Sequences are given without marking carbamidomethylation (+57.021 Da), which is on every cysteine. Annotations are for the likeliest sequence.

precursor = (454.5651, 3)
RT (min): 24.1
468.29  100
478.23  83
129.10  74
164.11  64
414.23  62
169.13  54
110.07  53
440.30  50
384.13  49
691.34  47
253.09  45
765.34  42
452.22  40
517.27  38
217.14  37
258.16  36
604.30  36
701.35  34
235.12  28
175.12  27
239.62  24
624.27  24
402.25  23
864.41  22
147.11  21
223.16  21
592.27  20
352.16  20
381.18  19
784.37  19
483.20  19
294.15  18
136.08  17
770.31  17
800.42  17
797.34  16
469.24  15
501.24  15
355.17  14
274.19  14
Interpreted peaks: {"y3+ +HQA": 355.17, "y4+ +P": 452.22, "y7+ +SEE": 797.34, "b2+ +RT": 258.16, "b4+ +PL": 468.29, "a4+": 440.30, "immonium H": 110.07}
Proposed peptide: RTPLPSEEPHQA (prob. 0.90)
PTMs: none; Molecular formula: C58H92N18O20; Theoretical neutral mass: 1360.6735 Da; Mass error: -0.0 ppm; Intensity explained: 23%; Bonds covered: 5 of 11; Protein: LIM domain only 7 (Lmo7, A0AAQ4VMW3); Residues: 849-860; Organism: Mus musculus; Peptide ends: one end was not made by the enzyme; Residues whose order the peaks leave open: R1-T2, P3-L4, S6-E8, H10-A12

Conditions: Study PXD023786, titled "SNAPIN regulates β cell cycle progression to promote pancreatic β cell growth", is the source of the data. Biological source: Mus musculus. Anti-Flag immunoprecipitation eluates from Min6 cells were reduced with DTT, alkylated with iodoacetamide, digested with trypsin on 10 kDa filters (FASP), desalted on StageTips, and analysed by shotgun LC-MS/MS on an Orbitrap Fusion Lumos. Experimental condition: strain: Min6; material: pancreatic beta cell line cells; treatment: anti-Flag pull-down; extract: Flag immunoprecipitation eluate. The digest was prepared with trypsin. The measurements used Orbitrap Fusion Lumos as the mass spectrometer and HCD for fragmentation.